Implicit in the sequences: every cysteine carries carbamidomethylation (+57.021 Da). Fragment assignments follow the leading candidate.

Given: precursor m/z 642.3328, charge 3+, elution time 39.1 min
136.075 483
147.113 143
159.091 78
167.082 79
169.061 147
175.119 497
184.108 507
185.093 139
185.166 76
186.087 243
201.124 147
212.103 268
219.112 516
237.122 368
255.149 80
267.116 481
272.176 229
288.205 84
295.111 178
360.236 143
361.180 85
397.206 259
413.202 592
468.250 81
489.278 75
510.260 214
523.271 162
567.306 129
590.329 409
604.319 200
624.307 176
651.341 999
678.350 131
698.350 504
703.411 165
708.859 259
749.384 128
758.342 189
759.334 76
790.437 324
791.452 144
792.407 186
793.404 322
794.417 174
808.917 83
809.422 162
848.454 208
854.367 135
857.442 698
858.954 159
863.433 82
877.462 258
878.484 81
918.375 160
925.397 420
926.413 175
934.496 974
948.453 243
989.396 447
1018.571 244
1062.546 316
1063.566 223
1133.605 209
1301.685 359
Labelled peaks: 175.119 = y1 +R, 360.236 = y3 +GK, 489.278 = y4 +E, 590.329 = y5 +T, 703.411 = y6 +L, 790.437 = y7 +S, 877.462 = y8 +S, 934.496 = y9 +G, 1062.546 = y10 +Q, 1133.605 = y11 +A, 567.306 = y11^2+, 1301.685 = y13 +PA, 651.341 = y13^2+, 708.859 = y14^2+ +D, 808.917 = y16^2+ +SL, 857.442 = y17^2+ +P, 604.319 = y18^3+ +P, 212.103 = b2 +NP, 624.307 = b6, 863.433 = b9 +PAA, 523.271 = y10-NH3^2+, 184.108 = a2, 167.082 = int(PS-H2O), 185.093 = int(PS), 186.087 = int(QG), 201.124 = int(SL), 397.206 = int(LDPA), 413.202 = int(PSLD), 510.260 = int(PPSLD)
Call: NPPSLDPAAQGSSLTEGKR
Est. probability: 0.90
Other possibilities: none
PTMs: none; Precursor mass error: +6.0 ppm; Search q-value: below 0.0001; Precursor neutral mass: 1923.977 Da

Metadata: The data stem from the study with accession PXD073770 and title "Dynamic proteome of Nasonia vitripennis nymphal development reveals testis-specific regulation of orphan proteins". Sampled organism(s): Nasonia vitripennis. Digestion was done with trypsin. What were the spectra measured on? Q Exactive HF.